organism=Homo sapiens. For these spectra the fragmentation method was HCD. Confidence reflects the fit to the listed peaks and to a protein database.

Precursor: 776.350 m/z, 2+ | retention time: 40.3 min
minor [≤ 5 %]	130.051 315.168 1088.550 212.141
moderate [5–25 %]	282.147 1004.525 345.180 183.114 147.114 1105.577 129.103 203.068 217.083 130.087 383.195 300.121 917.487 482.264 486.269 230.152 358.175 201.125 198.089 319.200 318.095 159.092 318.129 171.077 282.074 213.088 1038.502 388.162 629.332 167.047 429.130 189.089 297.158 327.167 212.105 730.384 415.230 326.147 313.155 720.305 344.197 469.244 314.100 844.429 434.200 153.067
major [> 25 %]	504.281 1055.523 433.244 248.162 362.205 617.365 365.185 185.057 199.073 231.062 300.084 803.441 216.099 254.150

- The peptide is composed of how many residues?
  Number of residues: 14.

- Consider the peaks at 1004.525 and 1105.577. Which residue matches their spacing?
  The gap amounts to 101.052; the matching residue is threonine (T) at residue mass 101.048.

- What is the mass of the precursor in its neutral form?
  Multiplying (m/z − 1.00728) by 2 gives a neutral mass of 1550.685 Da.

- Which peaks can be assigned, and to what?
  129.103 (y1-H2O+), 130.087 (y1-NH3+), 147.114 (y1+), 159.092 (imm(W)), 171.077 (int(TS-H2O)), 189.089 (int(TS)), 198.089 (int(NT-H2O)), 199.073 (int(SE-H2O)), 203.068 (a2+), 216.099 (int(NT)), 217.083 (int(SE)), 230.152 (y2-H2O+), 231.062 (b2+), 248.162 (y2+), 300.084 (b3-H2O+), 300.121 (int(SET-H2O)), 318.095 (b3+), 318.129 (int(SET)), 344.197 (y3-H2O+), 345.180 (y3-NH3+), 358.175 (int(AANT)), 362.205 (y3+), 388.162 (int(SNW)), 415.230 (y4-H2O+), 429.130 (b4-H2O+), 433.244 (y4+), 486.269 (y5-H2O+), 504.281 (y5+), 617.365 (y6+), 803.441 (y7+), 917.487 (y8+), 1004.525 (y9+), 1088.550 (y10-NH3+), 1105.577 (y10+)

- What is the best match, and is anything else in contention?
  DDSETSNWIAANTK (99%)

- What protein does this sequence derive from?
  E3 ubiquitin-protein ligase ARIH1 (ARIH1, Q9Y4X5), residues 329 to 342.

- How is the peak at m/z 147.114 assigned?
  For m/z 147.114, the assignment is y1+: the last residue (K), charge 1+.

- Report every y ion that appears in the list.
  y1, y2, y3, y4, y5, y6, y7, y8, y9 and y10.

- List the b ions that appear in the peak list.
  b2 and b3.